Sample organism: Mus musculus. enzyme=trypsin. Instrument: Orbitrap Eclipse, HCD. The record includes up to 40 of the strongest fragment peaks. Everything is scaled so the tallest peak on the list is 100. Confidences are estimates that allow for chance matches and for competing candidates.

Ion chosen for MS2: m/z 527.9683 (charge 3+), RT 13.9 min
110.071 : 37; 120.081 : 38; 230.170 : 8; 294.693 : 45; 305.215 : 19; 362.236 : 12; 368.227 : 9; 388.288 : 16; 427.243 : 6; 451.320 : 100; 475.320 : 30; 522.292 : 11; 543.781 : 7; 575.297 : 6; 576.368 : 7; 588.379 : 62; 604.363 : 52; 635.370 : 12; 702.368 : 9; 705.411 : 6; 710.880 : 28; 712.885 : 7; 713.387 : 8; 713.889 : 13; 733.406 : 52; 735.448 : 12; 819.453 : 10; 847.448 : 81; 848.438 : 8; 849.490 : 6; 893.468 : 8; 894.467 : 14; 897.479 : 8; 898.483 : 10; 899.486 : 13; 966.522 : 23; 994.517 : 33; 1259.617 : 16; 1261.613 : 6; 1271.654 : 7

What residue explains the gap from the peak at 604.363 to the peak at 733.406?
A difference of 129.043 is observed; it matches glutamate (E), residue mass 129.043.

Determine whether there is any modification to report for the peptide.
Yes, the peptide carries a TMTpro tag on the N-terminus and a TMTpro tag on K8.

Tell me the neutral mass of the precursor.
Using (m/z − 1.00728) × 3, the mass is 1580.883 Da.

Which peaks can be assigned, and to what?
451.320: y1
588.379: y2
294.693: y2^2
735.448: y3
368.227: y3^2
849.490: y4
362.236: b1
475.320: b2
604.363: b3
733.406: b4
847.448: b5
994.517: b6
576.368: a3
705.411: a4
819.453: a5
966.522: a6
522.292: parent-17^3
110.071: immonium H
120.081: immonium F
305.215: tag ion

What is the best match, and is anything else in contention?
{"(+304.21)-GLEENFHK(+304.21)": "almost certain"}

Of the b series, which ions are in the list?
b1, b2, b3, b4, b5 and b6.

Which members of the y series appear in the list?
y1, y2, y3 and y4.

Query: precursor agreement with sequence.
m/z calculated: 527.9675. Resulting error: +1.4 ppm.